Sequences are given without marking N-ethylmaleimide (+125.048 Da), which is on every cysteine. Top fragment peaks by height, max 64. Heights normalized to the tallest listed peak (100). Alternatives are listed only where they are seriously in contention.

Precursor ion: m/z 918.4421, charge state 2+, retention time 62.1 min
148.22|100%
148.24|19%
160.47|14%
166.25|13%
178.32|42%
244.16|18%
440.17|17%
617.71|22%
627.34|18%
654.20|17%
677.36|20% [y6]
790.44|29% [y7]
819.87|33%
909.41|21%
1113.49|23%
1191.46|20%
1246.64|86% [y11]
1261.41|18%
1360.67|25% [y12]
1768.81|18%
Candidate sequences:
* ATSSENPDMILTASRDK	0.90
Formula: C74H126N22O30S | Explained intensity: 28% | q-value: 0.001 | Measured neutral mass: 1834.870 Da

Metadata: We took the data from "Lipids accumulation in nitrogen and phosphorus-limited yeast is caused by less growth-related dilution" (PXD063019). Species listed for the study: Yarrowia lipolytica and Rhodotorula toruloides. Experimental condition: strain: IFO0880; material: cells; method: label-free data-dependent acquisition, Orbitrap Fusion Lumos. Proteins were digested with trypsin. Fragmentation by HCD.